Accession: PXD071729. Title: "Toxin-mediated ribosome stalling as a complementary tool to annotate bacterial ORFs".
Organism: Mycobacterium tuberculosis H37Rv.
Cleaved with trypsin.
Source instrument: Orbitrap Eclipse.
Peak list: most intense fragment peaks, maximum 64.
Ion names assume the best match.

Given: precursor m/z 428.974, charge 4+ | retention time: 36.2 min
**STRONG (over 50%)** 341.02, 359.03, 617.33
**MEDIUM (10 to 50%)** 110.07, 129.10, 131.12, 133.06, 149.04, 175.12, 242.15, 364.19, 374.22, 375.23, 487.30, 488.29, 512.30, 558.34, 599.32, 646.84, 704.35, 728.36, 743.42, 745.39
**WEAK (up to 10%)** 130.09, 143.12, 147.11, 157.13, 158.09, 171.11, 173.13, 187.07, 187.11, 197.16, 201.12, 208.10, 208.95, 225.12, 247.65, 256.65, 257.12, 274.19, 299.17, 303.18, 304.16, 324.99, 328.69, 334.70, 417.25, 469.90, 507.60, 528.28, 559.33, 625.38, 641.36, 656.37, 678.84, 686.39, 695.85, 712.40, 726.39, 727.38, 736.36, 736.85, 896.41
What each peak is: y1+ +R 175.12, y2+ +V 274.19, y3+ +T 375.23, y4+ +H 512.30, y4++ 256.65, y5+ +I 625.38, y11++ 678.84, y12++ +D 736.36, y1-NH3+ 158.09, y4-H2O++ 247.65, y11-CH4SO++ 646.84, y12-CH4SO++ 704.35, imm(H) 110.07
Peptide: KIDSDREPM(ox)IHTVR (90%)
Modified residues: oxidation on M9
Intensity explained: 18%
Bond coverage: 7 of 13
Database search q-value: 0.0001
Species: Mycobacterium tuberculosis
Order not shown by the fragments: K1-I2, S4-M9